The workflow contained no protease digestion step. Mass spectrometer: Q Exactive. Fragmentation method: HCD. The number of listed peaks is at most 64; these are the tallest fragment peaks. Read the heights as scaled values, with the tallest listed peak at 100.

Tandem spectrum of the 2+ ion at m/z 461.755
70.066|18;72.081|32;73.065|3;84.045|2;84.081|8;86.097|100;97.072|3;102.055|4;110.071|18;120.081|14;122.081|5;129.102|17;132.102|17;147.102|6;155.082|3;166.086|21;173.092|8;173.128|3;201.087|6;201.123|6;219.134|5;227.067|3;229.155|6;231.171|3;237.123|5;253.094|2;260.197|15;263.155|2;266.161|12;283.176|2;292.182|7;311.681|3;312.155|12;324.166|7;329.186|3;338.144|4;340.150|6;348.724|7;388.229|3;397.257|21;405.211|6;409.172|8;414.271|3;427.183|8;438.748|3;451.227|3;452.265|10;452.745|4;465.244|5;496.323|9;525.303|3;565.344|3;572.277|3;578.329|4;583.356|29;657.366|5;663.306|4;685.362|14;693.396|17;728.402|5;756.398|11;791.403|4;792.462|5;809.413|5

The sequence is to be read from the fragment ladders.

For precursor m/z 461.755 and charge 2+: neutral mass 921.495 Da.

y series, read from the C-terminus, starting from water plus a proton (19.018):
y1 132.102: +113.084 = L/I
y2 260.197: +128.095 = K
y3 397.257: +137.060 = H
y4 496.323: +99.066 = V
y5 583.356: +87.033 = S
MH+ exceeds the last y ion by 339.15, corresponding to a stretch that the mass alone does not identify

For the b series, read from the N-terminus and start from a proton (1.007):
b 227.067: +226.060 = a stretch that the mass alone does not identify
b 340.150: +113.083 = L/I
b 427.183: +87.033 = S
b 663.306: +236.123 = perhaps H + V (order unknown)
b 791.403: +128.097 = K
Step from the final b ion to the whole peptide (MH+ - H2O): 113.09 = L/I

That gives [226.060]LSVHKL; these steps do not settle the rest. L stands for leucine or isoleucine, which have the same mass.

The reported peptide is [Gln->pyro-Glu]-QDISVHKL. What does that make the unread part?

[Gln->pyro-Glu]-QD accounts for the 226.060 gap (calc. 226.059).
Calculated mass 921.492 Da; observed 921.495 Da.

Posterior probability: 99%
Peaks accounted for: y1 +L at 132.102, y2 +K at 260.197, y3 +H at 397.257, y4 +V at 496.323, y5 +S at 583.356, y5++ at 292.182, y6++ +I at 348.724, b2 +[Gln->pyro-Glu]-QD at 227.067, b3 +I at 340.150, b4 +S at 427.183, b6 +VH at 663.306, b7 +K at 791.403, y5-H2O at 565.344, y5-H2O++ at 283.176, b4-H2O at 409.172, a1 at 84.045, a3 at 312.155, parent-H2O++ at 452.745, IS-CO internal at 173.128, IS internal at 201.123, HK internal at 266.161, SVH internal at 324.166, imm(V) at 72.081, imm(K-NH3) at 84.081, imm(L/I) at 86.097, imm(H) at 110.071